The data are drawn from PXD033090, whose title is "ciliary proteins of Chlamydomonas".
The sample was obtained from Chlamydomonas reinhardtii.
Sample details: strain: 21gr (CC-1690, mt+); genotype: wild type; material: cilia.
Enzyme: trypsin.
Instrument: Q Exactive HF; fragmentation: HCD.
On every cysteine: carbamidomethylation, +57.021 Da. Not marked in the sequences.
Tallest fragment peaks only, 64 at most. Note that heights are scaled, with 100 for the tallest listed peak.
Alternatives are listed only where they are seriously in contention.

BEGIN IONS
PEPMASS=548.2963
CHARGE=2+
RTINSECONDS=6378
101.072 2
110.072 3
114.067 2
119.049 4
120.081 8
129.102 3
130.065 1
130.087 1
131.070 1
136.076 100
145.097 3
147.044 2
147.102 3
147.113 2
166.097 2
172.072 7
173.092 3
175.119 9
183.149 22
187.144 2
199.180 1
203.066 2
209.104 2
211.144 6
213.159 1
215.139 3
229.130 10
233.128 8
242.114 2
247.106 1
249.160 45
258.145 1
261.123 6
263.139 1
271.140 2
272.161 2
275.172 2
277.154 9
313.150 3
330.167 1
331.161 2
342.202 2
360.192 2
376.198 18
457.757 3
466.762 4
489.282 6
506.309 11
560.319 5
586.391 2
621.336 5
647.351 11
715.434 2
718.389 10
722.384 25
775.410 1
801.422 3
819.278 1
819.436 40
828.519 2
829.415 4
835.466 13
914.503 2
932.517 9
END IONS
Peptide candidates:
1. YPITDLAFR 99%
Modified residues: none
Elemental formula: C52H78N12O14
Calculated monoisotopic mass: 1094.5760 Da
Mass error: +1.8 ppm
Bond coverage: 6 of 8
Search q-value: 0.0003
Neutral mass: 1094.578 Da
Ion assignments: 120.081 [imm F], 136.076 [imm Y], 175.119 [y1+], 183.149 [int PI-CO], 187.144 [int IT-CO], 211.144 [int PI], 215.139 [int IT], 233.128 [a2+], 261.123 [b2+], 330.167 [int ITD], 376.198 [y3-NH3+], 457.757 [y8-H2O++], 466.762 [y8++], 489.282 [y4-NH3+], 506.309 [y4+], 621.336 [y5+], 722.384 [y6+], 835.466 [y7+], 914.503 [y8-H2O+], 932.517 [y8+]